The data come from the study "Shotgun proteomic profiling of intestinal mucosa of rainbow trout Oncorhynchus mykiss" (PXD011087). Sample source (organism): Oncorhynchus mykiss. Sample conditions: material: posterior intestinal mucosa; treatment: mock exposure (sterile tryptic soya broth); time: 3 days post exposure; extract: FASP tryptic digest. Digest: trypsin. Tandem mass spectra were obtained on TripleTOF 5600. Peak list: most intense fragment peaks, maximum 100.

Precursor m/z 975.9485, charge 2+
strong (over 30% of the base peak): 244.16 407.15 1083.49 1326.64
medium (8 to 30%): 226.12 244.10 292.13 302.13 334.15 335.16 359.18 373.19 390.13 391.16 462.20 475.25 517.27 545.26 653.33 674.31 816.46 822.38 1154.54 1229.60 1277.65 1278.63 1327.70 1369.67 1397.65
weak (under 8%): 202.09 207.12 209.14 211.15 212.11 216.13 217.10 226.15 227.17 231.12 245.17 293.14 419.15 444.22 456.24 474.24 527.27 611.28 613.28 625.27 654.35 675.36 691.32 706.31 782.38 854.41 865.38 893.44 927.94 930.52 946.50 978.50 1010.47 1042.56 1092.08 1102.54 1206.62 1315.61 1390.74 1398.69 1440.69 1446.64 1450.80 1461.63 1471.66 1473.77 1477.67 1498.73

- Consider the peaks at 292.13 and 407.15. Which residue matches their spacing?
  The residue matching the gap of 115.02 is aspartate (D), residue mass 115.03.

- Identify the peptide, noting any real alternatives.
  YQDFAPQFTAEFFDPK (near certain, 99%)

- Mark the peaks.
  244.16 is y2; 292.13 is b2; 390.13 is b3-17; 391.16 is internal QDF; 407.15 is b3; 462.20 is internal QDFA; 474.24 is internal PQFT; 625.27 is b5; 653.33 is y5; 674.31 is internal PQFTAE; 782.38 is y6; 1229.60 is y10; 1326.64 is y11; 1397.65 is y12